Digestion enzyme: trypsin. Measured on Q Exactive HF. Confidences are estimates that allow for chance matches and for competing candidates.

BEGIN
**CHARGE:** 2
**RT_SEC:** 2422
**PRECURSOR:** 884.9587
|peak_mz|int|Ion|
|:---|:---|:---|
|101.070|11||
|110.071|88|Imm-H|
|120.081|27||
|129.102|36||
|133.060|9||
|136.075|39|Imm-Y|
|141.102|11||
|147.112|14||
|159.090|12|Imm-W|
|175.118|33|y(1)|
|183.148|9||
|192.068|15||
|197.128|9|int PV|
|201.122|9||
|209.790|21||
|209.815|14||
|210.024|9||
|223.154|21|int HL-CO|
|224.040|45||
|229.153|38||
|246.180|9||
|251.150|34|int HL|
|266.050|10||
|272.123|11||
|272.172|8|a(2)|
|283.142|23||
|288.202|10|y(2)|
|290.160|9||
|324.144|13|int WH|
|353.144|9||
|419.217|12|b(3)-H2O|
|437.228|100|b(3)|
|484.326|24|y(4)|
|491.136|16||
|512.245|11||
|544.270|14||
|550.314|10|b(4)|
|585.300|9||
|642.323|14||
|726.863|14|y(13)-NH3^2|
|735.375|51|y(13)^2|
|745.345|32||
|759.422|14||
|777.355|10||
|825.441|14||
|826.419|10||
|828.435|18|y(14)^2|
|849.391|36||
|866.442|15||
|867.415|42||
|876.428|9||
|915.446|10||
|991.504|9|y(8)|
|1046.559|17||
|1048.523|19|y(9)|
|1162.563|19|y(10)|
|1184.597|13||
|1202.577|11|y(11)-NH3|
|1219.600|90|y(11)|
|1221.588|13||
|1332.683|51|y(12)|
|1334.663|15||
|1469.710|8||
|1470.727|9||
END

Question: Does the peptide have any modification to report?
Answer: No, none.

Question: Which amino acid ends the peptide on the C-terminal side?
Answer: It is arginine (R).

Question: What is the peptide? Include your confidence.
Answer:
#1 LWHLGNGYTNEPVLR | 0.99

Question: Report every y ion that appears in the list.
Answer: y1, y2, y4, y8, y9, y10, y11, y12, y13 and y14.

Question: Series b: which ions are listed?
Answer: b3 and b4.

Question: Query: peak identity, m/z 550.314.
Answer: mz=550.314; ion=b(4); description=the first 4 residues (LWHL), charge 1+

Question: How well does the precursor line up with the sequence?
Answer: Calculated m/z: 884.9601; error: -1.6 ppm.